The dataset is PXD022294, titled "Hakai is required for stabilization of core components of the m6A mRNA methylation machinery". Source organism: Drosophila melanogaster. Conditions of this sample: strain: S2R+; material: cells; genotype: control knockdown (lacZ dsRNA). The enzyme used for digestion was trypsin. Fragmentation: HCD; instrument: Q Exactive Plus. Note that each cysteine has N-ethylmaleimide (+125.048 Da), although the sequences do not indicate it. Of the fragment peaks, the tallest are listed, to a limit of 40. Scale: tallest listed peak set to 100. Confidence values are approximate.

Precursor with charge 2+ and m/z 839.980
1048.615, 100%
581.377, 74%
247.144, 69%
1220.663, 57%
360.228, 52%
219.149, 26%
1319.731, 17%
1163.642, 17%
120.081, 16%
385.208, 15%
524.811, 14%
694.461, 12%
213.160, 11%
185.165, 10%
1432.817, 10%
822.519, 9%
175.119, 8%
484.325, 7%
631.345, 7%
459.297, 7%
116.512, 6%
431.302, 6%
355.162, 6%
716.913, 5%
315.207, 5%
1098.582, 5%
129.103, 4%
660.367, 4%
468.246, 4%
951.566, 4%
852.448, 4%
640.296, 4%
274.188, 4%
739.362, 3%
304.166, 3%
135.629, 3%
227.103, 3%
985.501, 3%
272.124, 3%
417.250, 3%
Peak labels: y9 = 1048.615 | y5 = 581.377 | b2 = 247.144 | y11 = 1220.663 | b3 = 360.228 | a2 = 219.149 | y12 = 1319.731 | y10 = 1163.642 | imm. F = 120.081 | internal-LVGD = 385.208 | y9^2 = 524.811 | y6 = 694.461 | internal-VL = 213.160 | internal-VL-28 = 185.165 | y13 = 1432.817 | y7 = 822.519 | y1 = 175.119 | y4 = 484.325 | b6 = 631.345 | b4 = 459.297 | a4 = 431.302 | internal-PEQ = 355.162 | y13^2 = 716.913 | b10 = 1098.582 | y12^2 = 660.367 | internal-PEQL = 468.246 | y8 = 951.566 | y2 = 274.188 | internal-PE = 227.103 | b9 = 985.501 | internal-VGD = 272.124
Best match: FVLVGDPEQLPPIVR
Reliability: 99%
Formula: C79H127N19O21; Calculated monoisotopic mass: 1677.9454 Da; Intensity explained: 94%; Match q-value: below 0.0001; Observed mass: 1677.945 Da